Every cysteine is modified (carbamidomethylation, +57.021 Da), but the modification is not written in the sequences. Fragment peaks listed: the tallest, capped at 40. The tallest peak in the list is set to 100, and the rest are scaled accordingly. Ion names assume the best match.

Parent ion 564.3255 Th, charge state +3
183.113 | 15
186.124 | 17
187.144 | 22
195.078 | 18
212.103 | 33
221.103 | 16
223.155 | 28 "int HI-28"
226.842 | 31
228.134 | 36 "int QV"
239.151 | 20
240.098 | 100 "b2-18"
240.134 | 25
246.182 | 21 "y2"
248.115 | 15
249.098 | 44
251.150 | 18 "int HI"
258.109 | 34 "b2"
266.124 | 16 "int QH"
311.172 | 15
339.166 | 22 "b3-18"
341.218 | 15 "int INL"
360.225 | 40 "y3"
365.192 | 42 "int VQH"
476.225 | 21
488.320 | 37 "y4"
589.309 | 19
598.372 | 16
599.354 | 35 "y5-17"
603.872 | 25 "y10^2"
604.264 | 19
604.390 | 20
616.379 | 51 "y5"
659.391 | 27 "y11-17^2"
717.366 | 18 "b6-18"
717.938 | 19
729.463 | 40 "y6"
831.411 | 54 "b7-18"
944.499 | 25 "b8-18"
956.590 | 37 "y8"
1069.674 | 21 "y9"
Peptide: EQVQHINLLQKNVK
Chance of being right: 99%
Alternatives: none
Error: +1.2 ppm
Matched intensity: 66%
Cleavages seen: 9 of 13
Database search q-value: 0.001
From protein: Fibrinogen alpha chain (FGA, A0A3Q2HTG2)
Position in protein: 144-157
Measured neutral mass: 1689.955 Da
Termini: one end was not made by the enzyme

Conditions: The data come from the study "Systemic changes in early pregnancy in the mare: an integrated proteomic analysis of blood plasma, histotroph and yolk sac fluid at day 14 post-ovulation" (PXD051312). Sampled organism(s): Equus caballus. The sample: health: non-pregnant; time: day 14 post-ovulation. Proteins were proteolysed with trypsin. The spectra were recorded with HCD fragmentation.